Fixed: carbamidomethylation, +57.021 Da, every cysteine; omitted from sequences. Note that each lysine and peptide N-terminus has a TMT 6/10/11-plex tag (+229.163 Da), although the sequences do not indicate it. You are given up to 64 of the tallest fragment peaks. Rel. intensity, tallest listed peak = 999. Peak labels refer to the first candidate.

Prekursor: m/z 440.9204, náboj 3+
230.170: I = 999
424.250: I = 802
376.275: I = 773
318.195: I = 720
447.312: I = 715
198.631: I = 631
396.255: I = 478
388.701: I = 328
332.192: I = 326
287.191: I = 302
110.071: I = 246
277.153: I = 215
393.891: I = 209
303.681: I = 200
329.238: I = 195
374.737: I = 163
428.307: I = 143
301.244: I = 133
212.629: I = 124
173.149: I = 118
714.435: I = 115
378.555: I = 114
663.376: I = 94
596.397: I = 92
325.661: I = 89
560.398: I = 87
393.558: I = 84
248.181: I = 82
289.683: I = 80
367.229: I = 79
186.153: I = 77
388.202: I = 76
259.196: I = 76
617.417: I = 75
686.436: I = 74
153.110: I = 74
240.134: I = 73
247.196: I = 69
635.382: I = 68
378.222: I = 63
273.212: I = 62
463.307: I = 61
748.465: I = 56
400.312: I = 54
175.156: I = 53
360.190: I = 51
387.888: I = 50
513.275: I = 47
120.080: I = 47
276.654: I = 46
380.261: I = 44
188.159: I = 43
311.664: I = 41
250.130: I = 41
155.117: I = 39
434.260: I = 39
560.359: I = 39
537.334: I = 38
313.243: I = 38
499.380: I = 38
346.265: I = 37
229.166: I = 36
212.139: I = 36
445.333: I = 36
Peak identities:
110.07,imm. H
212.63,b2^2
230.17,whole tag
259.20,a1
287.19,b1
303.68,b4-H3PO4^2
332.19,b5-H3PO4^2
376.28,y1
396.26,a2
424.25,b2
447.31,y2
537.33,b3
560.40,y3
617.42,y4
663.38,b5-H3PO4
686.44,y5-H3PO4
Putative peptide: GHLS[Phospho]GLAK
Assignment confidence: 99%
PTMs: phosphorylation on S4; Monoisotopic mass: 1319.7368 Da; Intensity explained: 51%; Bonds covered: 7 of 7; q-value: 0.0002; Neutral mass: 1319.739 Da

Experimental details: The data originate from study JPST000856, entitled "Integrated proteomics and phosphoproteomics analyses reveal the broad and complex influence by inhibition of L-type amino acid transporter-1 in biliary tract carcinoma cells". The sample was sourced from Homo sapiens. Experimental condition: strain: HuCCT1; material: biliary tract cancer cells; extract: IMAC phosphopeptide enrichment. The enzyme used for digestion was trypsin. Instrument for these spectra: Q Exactive.